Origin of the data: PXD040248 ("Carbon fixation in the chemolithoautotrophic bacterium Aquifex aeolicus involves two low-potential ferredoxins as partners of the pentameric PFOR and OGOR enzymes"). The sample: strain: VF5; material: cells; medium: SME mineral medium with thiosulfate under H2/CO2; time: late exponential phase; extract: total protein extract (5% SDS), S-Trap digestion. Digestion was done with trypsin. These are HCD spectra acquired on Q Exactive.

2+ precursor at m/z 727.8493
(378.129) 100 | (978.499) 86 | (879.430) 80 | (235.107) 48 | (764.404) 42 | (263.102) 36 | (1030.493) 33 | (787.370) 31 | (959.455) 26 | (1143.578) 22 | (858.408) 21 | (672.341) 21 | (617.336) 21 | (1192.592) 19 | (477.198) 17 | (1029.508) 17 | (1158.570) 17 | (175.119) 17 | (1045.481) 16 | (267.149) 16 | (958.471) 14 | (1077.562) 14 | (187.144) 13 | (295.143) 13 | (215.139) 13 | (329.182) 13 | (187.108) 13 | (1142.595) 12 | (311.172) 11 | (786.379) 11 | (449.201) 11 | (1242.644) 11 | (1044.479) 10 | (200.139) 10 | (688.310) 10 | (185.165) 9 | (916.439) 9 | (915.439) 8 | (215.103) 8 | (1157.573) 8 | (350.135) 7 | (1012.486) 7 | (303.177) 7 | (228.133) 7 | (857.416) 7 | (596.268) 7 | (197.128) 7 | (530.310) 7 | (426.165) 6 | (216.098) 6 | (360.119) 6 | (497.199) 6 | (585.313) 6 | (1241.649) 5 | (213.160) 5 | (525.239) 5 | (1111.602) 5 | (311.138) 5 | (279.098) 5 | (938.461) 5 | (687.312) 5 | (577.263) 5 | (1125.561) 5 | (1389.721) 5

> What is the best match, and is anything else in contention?
DFDVVDFSNLQR (prob. 0.99)

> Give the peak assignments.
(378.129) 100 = b3 | (978.499) 86 = y8 | (879.430) 80 = y7 | (235.107) 48 = a2 | (764.404) 42 = y6 | (263.102) 36 = b2 | (1030.493) 33 = unknown | (787.370) 31 = unknown | (959.455) 26 = unknown | (1143.578) 22 = unknown | (858.408) 21 = unknown | (672.341) 21 = unknown | (617.336) 21 = y5 | (1192.592) 19 = y10 | (477.198) 17 = b4 | (1029.508) 17 = unknown | (1158.570) 17 = unknown | (175.119) 17 = y1 | (1045.481) 16 = unknown | (267.149) 16 = unknown | (958.471) 14 = unknown | (1077.562) 14 = y9 | (187.144) 13 = unknown | (295.143) 13 = unknown | (215.139) 13 = unknown | (329.182) 13 = unknown | (187.108) 13 = int. DV-CO | (1142.595) 12 = unknown | (311.172) 11 = unknown | (786.379) 11 = unknown | (449.201) 11 = a4 | (1242.644) 11 = unknown | (1044.479) 10 = unknown | (200.139) 10 = int. NL-CO | (688.310) 10 = unknown | (185.165) 9 = unknown | (916.439) 9 = unknown | (915.439) 8 = unknown | (215.103) 8 = int. DV | (1157.573) 8 = unknown | (350.135) 7 = a3 | (1012.486) 7 = unknown | (303.177) 7 = y2 | (228.133) 7 = int. NL | (857.416) 7 = unknown | (596.268) 7 = unknown | (197.128) 7 = unknown | (530.310) 7 = unknown | (426.165) 6 = unknown | (216.098) 6 = unknown | (360.119) 6 = b3-H2O | (497.199) 6 = unknown | (585.313) 6 = unknown | (1241.649) 5 = unknown | (213.160) 5 = unknown | (525.239) 5 = unknown | (1111.602) 5 = unknown | (311.138) 5 = unknown | (279.098) 5 = unknown | (938.461) 5 = unknown | (687.312) 5 = unknown | (577.263) 5 = unknown | (1125.561) 5 = unknown | (1389.721) 5 = unknown

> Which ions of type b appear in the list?
b2, b3 and b4.

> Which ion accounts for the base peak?
m/z 378.129 = b3; the first 3 residues (DFD), charge 1+.

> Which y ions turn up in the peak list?
y1, y2, y5, y6, y7, y8, y9 and y10.